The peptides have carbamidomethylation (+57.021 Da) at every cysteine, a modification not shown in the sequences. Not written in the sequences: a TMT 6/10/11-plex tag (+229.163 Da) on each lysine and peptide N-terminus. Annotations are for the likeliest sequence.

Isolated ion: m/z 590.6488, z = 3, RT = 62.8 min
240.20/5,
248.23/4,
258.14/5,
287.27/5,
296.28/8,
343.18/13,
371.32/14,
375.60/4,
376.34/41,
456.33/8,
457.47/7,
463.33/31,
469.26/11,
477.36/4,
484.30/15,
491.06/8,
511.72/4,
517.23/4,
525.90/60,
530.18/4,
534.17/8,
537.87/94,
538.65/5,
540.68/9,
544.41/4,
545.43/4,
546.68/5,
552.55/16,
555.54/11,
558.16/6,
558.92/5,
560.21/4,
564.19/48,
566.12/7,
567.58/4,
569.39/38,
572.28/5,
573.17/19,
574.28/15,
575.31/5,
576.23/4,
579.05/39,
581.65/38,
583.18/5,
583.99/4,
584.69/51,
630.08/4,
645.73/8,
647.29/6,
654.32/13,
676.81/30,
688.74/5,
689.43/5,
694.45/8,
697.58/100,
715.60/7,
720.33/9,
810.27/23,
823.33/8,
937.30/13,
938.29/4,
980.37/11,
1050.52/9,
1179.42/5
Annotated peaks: 697.58 is b10++ or y10-H2O++; 525.90 is b7++; 584.69 is prec-H2O+++; 376.34 is y1+; 581.65 is b8-H2O++; 463.33 is y2+; 654.32 is b9++; 937.30 is b6+; 469.26 is b6++; 1050.52 is b7+; 720.33 is y4+; 694.45 is b4+; 823.33 is b5+; 296.28 is y3++; 1179.42 is b8+; 938.29 is b6+ M+1
Putative IDs:
1. EATYENLEQSK (0.99)
Error: -0.2 ppm
Source protein: Melanoma inhibitory activity protein 2 (Mia2, Q91ZV0)
Location: 725-735
Neutral mass: 1768.925 Da
Order not fixed by the main ion series: E1-Y4

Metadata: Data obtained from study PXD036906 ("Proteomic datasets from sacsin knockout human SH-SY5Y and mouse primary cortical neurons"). organism=Mus musculus. Enzyme: trypsin. Fragmentation was carried out by CID. The fragment scans are low resolution (about ±0.5 m/z).